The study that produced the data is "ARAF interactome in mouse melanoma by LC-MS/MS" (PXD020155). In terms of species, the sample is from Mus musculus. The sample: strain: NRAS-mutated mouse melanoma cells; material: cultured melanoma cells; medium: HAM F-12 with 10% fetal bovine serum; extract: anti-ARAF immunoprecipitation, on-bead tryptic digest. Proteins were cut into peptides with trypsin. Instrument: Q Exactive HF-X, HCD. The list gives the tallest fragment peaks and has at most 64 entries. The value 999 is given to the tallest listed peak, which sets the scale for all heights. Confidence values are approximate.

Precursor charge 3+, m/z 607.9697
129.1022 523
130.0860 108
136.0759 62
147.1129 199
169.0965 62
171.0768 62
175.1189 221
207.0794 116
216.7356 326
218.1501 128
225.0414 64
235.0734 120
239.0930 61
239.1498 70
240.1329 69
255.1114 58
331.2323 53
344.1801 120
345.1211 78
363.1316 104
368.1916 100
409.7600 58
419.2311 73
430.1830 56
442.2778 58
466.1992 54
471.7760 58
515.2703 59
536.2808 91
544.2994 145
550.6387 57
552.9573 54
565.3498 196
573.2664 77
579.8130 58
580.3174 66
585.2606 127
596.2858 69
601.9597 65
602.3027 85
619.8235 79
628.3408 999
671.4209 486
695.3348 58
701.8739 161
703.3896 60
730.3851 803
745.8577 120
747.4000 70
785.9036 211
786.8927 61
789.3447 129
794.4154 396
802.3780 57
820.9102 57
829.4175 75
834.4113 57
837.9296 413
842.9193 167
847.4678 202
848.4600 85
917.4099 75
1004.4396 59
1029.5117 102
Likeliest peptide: M[+15.9949]SQGFPSERDPSALKR
Est. probability: 0.99
Other possibilities: none found
Modified residues: oxidation on M1
Chemical formula: C76H124N24O26S
Theoretical neutral mass: 1820.8839 Da
Protein: Eukaryotic translation initiation factor 4 gamma 3 (Eif4g3, Q80XI3)
Position in protein: 543-558
Observed mass: 1820.887 Da
Residues whose order the peaks leave open: S7-E8, R9-D10, P11-K15
Annotated peaks:
b2-64: 171.0768
y1: 175.1189
a2: 207.0794
b2: 235.0734
b3-18: 345.1211
b3: 363.1316
y8^2: 471.7760
y10^2: 579.8130
y10^2 13C: 580.3174
int(PSERD): 585.2606
precursor-18^3: 601.9597
y11-17^2: 619.8235
y11^2: 628.3408
y6: 671.4209
y12^2: 701.8739
y13^2: 730.3851
y14-17^2: 785.9036
y14^2: 794.4154
y15-17^2: 829.4175
y15^2: 837.9296